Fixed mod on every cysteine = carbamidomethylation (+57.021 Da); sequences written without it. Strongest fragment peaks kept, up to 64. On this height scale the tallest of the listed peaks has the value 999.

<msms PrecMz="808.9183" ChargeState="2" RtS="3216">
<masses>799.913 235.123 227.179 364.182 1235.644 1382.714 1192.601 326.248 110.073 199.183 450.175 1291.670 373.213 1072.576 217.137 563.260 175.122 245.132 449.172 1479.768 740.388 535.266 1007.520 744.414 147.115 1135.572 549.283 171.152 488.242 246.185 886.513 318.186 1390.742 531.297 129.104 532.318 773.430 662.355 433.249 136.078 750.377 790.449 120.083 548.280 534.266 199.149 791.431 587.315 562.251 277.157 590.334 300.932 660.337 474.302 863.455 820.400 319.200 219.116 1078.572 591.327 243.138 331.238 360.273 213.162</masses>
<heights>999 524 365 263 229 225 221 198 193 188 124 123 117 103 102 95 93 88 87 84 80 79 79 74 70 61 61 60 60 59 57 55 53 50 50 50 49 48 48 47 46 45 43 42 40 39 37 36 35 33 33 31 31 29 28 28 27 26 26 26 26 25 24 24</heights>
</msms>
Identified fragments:
| m/z | ion |
|---|---|
| 799.913 | precursor-H2O++ |
| 235.123 | b2 |
| 364.182 | b3-H2O |
| 1235.644 | y10 |
| 1382.714 | y11 |
| 110.073 | immonium H |
| 1072.576 | y9 |
| 217.137 | internal-PF-CO |
| 175.122 | y1 |
| 245.132 | internal-PF |
| 1479.768 | y12 |
| 740.388 | y12++ |
| 886.513 | y7 |
| 531.297 | y4 |
| 773.430 | y6 |
| 136.078 | immonium Y |
| 120.083 | immonium F |
| 660.337 | y5 |
| 243.138 | internal-EL |
Suggested sequence: HPFYGELIENLER [firm, 99%]
Formula: C74H109N19O22; Mass error: +14.0 ppm; Bond coverage: 9 of 12; Order not shown by the fragments: G5-E6, N10-E12
Probable co-eluting peptide: LIVVGGAGSLYVDPEK, charge 2, m/z 808.96; its peaks: y1 147.115, b2 227.179, b3 326.248, y3 373.213, y4 488.242, y5 587.315, y6 750.377, y9 1007.520, y12 1192.601, y13 1291.670, y14 1390.742

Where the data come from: Sample details: material: bacterial cells; medium: meat simulation medium; time: exponential growth phase. Proteins were digested with trypsin. Mass spectrometer Q Exactive HF-X, fragmentation HCD.